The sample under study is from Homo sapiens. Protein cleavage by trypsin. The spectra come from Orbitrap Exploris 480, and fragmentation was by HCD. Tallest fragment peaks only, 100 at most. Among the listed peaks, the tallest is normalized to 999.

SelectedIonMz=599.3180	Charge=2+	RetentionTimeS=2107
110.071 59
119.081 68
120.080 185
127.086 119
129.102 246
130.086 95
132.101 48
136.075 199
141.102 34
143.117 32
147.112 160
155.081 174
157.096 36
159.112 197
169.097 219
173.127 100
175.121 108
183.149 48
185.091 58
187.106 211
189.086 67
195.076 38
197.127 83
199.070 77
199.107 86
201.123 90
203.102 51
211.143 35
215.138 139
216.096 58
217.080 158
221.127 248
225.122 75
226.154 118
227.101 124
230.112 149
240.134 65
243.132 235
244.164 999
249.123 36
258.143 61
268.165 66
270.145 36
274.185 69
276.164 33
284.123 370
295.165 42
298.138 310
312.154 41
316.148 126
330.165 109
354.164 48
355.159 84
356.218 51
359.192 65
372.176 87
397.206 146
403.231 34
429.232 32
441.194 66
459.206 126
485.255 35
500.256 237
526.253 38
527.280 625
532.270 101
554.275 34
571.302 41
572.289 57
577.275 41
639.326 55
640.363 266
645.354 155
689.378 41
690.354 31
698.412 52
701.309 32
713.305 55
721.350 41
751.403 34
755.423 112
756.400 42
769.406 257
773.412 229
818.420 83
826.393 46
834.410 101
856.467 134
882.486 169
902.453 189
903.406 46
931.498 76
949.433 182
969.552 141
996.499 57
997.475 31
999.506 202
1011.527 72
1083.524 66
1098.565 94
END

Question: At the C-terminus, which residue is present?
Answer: Lysine (K)

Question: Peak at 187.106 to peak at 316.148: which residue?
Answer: Delta = 129.042; match: glutamate (E) (residue mass 129.043).

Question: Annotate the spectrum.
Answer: 147.112 is y1 +K; 244.164 is y2 +P; 359.192 is y3 +D; 527.280 is y5 +PA; 640.363 is y6 +L; 769.406 is y7 +E; 882.486 is y8 +L; 1011.527 is y9 +E; 1098.565 is y10 +S; 187.106 is b2 +VS; 316.148 is b3 +E; 429.232 is b4 +L; 129.102 is y1-H2O; 130.086 is y1-NH3; 226.154 is y2-H2O; 169.097 is b2-H2O; 298.138 is b3-H2O; 159.112 is a2; 284.123 is internal PAD; 312.154 is internal SEL-H2O; 330.165 is internal SEL; 354.164 is internal ELE-H2O; 356.218 is internal LEL; 372.176 is internal ELE; 397.206 is internal LPAD; 459.206 is internal SELE; 485.255 is internal ELEL

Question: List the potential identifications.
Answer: VSELELPADPK 0.99